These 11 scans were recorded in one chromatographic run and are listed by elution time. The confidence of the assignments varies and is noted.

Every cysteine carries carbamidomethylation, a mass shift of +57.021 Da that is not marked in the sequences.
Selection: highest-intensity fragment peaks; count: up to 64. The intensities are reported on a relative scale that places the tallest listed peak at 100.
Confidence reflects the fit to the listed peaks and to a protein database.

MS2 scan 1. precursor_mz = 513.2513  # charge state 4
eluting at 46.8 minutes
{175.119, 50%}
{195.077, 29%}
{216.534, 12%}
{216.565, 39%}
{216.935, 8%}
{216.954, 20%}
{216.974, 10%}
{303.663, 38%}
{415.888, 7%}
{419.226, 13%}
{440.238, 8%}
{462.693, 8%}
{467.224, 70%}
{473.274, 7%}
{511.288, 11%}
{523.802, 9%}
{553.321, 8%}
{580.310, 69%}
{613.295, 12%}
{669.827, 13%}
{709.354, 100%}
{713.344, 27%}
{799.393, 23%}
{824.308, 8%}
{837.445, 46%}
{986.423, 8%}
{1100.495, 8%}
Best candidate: NPNDSRTDEALKEIYER 90%
Peaks accounted for: y1 = 175.12, y3 = 467.22, y4 = 580.31, y5 = 709.35, y6 = 837.45, y6++ = 419.23, y8++ = 511.29, b2-NH3 = 195.08

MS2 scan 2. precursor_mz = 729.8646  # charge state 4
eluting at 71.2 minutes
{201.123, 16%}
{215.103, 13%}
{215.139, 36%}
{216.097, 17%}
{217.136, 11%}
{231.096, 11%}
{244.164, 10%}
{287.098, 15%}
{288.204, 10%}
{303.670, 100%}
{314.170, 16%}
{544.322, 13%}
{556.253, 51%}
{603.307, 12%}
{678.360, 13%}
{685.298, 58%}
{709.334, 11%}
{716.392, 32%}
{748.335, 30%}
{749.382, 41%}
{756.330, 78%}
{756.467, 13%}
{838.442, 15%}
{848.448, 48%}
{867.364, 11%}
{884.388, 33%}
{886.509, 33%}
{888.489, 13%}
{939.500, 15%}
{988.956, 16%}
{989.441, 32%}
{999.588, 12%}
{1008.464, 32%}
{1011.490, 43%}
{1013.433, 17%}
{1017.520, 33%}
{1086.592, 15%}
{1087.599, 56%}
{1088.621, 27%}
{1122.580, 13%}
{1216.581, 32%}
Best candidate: KKDTVSLNLSHISHLTEEQAESYMR 90%
Peaks accounted for: y4 = 556.25, y5 = 685.30, y6 = 756.33, y7 = 884.39, y8 = 1013.43, b8 = 886.51, b9 = 999.59, b18+++ = 678.36, y7-NH3 = 867.36

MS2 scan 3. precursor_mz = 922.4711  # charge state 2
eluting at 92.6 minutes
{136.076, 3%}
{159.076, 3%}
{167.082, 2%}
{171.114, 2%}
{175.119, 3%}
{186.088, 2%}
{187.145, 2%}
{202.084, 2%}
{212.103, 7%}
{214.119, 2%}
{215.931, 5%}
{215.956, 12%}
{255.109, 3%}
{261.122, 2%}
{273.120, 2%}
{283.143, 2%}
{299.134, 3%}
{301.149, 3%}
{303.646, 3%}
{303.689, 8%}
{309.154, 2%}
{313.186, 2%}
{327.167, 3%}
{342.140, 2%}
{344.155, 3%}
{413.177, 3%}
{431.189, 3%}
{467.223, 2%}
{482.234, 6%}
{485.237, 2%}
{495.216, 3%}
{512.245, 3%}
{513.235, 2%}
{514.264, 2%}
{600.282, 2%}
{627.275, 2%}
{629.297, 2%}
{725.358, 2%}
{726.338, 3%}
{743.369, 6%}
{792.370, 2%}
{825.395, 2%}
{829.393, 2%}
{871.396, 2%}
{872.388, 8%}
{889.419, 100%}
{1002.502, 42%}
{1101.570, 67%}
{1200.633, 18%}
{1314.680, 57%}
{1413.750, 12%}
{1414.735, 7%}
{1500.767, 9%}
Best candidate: ASANSVNVVIPYFGYSR 99%
Peaks accounted for: y1 = 175.12, y4 = 482.23, y5 = 629.30, y6 = 792.37, y7 = 889.42, y8 = 1002.50, y9 = 1101.57, y10 = 1200.63, y11 = 1314.68, y12 = 1413.75, y13 = 1500.77, b2 = 159.08, b4 = 344.16, b5 = 431.19, b8 = 743.37, y7-H2O = 871.40, y7-NH3 = 872.39, b3-H2O = 212.10, b5-H2O = 413.18, b6-H2O = 512.25, b6-NH3 = 513.24, b7-NH3 = 627.28, b8-H2O = 725.36, b8-NH3 = 726.34, b9-NH3 = 825.40, int AN = 186.09, int NS = 202.08, int VN = 214.12, int SAN-H2O = 255.11, int PY = 261.12, int SAN = 273.12, int NSV = 301.15, int VNV = 313.19, imm. Y = 136.08

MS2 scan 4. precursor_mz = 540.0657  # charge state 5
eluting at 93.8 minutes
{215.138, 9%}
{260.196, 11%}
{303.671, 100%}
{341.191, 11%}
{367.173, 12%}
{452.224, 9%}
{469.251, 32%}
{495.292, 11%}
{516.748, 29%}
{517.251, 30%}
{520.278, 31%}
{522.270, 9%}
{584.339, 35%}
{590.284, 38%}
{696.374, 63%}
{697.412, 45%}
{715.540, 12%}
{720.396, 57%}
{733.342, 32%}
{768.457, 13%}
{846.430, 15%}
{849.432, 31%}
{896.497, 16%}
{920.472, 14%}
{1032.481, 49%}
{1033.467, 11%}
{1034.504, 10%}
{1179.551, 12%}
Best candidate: RYHEFLGEFMNQFTSLGVAGAHGK 90%
Peaks accounted for: y3 = 341.19, y5 = 469.25, y8 = 696.37, y10 = 896.50, b5 = 733.34, b5++ = 367.17, b6 = 846.43, b7++ = 452.22, b8 = 1032.48, b8++ = 516.75, b9 = 1179.55, b9++ = 590.28, b8++ iso1 = 517.25
Probably mixed in: KAIVDGLAESIMELK (3+, m/z 539.64): y2 = 260.20, y4 = 520.28, b6 = 584.34, y6 = 720.40, b8 = 768.46, y7 = 849.43, y8 = 920.47

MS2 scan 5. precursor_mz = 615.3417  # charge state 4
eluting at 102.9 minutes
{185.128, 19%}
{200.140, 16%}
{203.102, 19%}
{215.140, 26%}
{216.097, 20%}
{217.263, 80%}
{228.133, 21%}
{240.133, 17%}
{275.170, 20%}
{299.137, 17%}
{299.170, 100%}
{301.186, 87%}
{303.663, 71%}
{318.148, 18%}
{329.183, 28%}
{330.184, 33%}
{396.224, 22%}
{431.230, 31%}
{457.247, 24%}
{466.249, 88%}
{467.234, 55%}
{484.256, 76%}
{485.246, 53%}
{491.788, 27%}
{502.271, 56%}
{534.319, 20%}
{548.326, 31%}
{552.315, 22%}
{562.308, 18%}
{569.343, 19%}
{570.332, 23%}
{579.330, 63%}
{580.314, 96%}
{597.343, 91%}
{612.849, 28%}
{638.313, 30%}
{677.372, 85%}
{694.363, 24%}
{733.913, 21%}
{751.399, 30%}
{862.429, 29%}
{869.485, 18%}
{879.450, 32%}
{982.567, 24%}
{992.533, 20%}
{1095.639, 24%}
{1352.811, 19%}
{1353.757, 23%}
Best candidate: KVLRDEQLLEELIQLEAYQK 99%
Peaks accounted for: y2 = 275.17, y5 = 638.31, y6 = 751.40, y7 = 879.45, y8 = 992.53, b7 = 869.49, b8 = 982.57, b8++ = 491.79, b9 = 1095.64, b9++ = 548.33, b10++ = 612.85, b11 = 1353.76, b11++ = 677.37, b12++ = 733.91, y7-NH3 = 862.43, y7-H2O++ = 431.23

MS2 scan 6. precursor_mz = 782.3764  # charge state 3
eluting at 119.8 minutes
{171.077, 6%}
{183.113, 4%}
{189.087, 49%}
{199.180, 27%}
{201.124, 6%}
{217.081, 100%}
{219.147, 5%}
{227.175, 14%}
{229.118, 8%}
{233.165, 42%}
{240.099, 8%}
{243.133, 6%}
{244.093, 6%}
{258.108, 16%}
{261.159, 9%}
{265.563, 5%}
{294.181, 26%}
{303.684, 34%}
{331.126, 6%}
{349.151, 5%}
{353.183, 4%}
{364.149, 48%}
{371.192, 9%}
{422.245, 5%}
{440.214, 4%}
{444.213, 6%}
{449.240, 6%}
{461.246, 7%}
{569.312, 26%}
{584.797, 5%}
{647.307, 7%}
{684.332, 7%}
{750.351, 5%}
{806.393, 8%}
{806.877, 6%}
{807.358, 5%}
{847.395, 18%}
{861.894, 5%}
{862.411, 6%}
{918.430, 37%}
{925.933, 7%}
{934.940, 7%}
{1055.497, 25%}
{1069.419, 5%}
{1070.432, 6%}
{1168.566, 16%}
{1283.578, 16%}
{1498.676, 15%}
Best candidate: SEFIEQLSQDLHAYDFQFK 99%
Peaks accounted for: y2 = 294.18, y3 = 422.25, y4 = 569.31, y5 = 684.33, y6 = 847.40, y7 = 918.43, y8 = 1055.50, y9 = 1168.57, y9++ = 584.80, y12 = 1498.68, y13++ = 806.39, y15++ = 934.94, b2 = 217.08, b3 = 364.15, y14-NH3++ = 861.89, y15-H2O++ = 925.93, a2 = 189.09, int LS-H2O = 183.11, int LS = 201.12, int DL = 229.12, int FI-CO = 233.17, int EQ-H2O = 240.10, int IE = 243.13, int QD = 244.09, int EQ = 258.11, int FI = 261.16, int SQD = 331.13, int IEQ-H2O = 353.18, int IEQ = 371.19

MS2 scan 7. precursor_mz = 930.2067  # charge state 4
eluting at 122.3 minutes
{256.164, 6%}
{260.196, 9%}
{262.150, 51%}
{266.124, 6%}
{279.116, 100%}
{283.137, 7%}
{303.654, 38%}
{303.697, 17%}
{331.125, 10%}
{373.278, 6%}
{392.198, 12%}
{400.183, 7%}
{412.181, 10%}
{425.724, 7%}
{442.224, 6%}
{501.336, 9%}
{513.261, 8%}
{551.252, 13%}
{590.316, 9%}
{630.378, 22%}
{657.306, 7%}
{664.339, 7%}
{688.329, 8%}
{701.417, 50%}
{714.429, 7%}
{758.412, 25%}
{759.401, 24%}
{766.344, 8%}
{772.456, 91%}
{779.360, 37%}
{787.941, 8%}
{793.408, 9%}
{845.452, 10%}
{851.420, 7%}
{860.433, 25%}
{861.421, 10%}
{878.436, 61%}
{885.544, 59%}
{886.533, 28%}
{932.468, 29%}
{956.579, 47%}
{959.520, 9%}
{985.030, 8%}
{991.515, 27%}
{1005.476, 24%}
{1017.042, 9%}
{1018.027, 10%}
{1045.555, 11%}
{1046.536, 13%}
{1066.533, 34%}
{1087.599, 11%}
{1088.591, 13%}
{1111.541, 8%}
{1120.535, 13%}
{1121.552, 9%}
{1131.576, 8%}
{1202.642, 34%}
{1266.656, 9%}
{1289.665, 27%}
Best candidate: FMLPNAEYLIHQPMGGTGGGTQQSDMAIAAEQLLK 90%
Peaks accounted for: y2 = 260.20, y3 = 373.28, y4 = 501.34, y5 = 630.38, y6 = 701.42, y7 = 772.46, y8 = 885.54, y9 = 956.58, y10 = 1087.60, y11 = 1202.64, y12 = 1289.67, b2 = 279.12, b3 = 392.20, b6-NH3 = 657.31, int AIA = 256.16, int HQ = 266.12, int PNA = 283.14, int QSD = 331.13, int AAEQ = 400.18, int PNAE = 412.18, int PNAEYL = 688.33

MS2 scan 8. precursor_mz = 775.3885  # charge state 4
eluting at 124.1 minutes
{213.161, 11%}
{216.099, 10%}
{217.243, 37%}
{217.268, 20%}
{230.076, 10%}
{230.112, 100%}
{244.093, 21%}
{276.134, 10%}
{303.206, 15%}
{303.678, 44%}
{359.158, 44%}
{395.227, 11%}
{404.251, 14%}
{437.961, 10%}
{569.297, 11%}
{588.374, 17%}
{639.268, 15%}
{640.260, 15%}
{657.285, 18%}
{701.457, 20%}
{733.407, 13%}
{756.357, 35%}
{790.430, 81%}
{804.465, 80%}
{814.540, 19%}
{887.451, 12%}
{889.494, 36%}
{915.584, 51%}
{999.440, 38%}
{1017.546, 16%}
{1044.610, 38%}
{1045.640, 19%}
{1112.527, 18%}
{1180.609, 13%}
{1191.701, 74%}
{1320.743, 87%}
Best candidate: ENVENAVAGDIIGVYDTGTYQVGDTLTVGK 90%
Peaks accounted for: y3 = 303.21, y4 = 404.25, y7 = 733.41, y8 = 790.43, y9 = 889.49, y10 = 1017.55, y11 = 1180.61, b2 = 244.09, b6 = 657.29, b7 = 756.36, b10 = 999.44, b11 = 1112.53, b6-H2O = 639.27, b6-NH3 = 640.26, a2 = 216.10

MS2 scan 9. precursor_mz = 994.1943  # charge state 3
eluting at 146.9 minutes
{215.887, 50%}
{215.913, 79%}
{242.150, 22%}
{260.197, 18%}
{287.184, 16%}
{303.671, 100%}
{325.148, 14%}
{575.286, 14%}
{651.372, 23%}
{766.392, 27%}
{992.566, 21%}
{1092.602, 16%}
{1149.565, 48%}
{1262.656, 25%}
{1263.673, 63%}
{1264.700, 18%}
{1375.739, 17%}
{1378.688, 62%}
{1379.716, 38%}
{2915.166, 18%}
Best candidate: VTDYKTALQELLQVDGDVLIDYEVLK 90%
Peaks accounted for: y2 = 260.20, y5 = 651.37, y6 = 766.39, y8 = 992.57, y11 = 1263.67, y12 = 1378.69, b10 = 1149.57, b10++ = 575.29, b11 = 1262.66, b12 = 1375.74, y19-H2O++ = 1092.60, int LQ = 242.15

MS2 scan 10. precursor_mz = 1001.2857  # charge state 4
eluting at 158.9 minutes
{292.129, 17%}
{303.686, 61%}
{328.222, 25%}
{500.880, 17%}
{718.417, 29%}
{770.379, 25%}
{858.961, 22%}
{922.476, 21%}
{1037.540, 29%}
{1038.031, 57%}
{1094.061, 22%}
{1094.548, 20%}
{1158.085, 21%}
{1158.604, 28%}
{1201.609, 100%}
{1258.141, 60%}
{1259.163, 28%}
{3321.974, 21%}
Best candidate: TLIYQVPGGMLSNLLSQLTEQGLANRYEEVLAEVPR 60%
Peaks accounted for: y16++ = 922.48, y18++ = 1037.54, y19++ = 1094.06, y20++ = 1158.09, y21++ = 1201.61, y22++ = 1258.14, b3 = 328.22, b6 = 718.42, int YQ = 292.13

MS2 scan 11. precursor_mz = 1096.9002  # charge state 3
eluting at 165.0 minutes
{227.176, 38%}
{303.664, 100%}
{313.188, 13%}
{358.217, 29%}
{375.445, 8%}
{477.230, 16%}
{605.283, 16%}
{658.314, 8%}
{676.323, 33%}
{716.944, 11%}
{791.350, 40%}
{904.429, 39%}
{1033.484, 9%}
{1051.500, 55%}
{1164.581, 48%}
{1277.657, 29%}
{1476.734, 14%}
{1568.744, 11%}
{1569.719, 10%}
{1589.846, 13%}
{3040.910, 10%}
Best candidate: IIMLTGPVEDNMANSIIAQLLFLDAQDNTK 90%
Peaks accounted for: y4 = 477.23, y5 = 605.28, y6 = 676.32, y7 = 791.35, y8 = 904.43, y9 = 1051.50, y10 = 1164.58, y11 = 1277.66, y14 = 1589.85, b2 = 227.18, b3 = 358.22, y6-H2O = 658.31, y9-H2O = 1033.48, b15-H2O = 1568.74, b15-NH3 = 1569.72, int IAQ = 313.19

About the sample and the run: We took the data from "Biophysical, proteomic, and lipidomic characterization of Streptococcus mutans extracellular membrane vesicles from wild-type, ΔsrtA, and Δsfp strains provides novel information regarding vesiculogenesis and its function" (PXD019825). The specimen is from Streptococcus mutans serotype C. Streptococcus mutans wild type and deletion mutants of sortase A and the 4'-phosphopantetheinyl transferase Sfp were compared. These runs are the proteomes of cytoplasmic membrane preparations from each strain. The design tests how the gene deletions change the membrane proteome. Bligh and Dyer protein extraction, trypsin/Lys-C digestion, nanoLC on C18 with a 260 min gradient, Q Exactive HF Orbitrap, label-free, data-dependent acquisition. The sample: material: cytoplasmic membrane; medium: Terleckyj defined medium; genotype: wild type. Protein cleavage by trypsin. Instrument of acquisition: Q Exactive HF.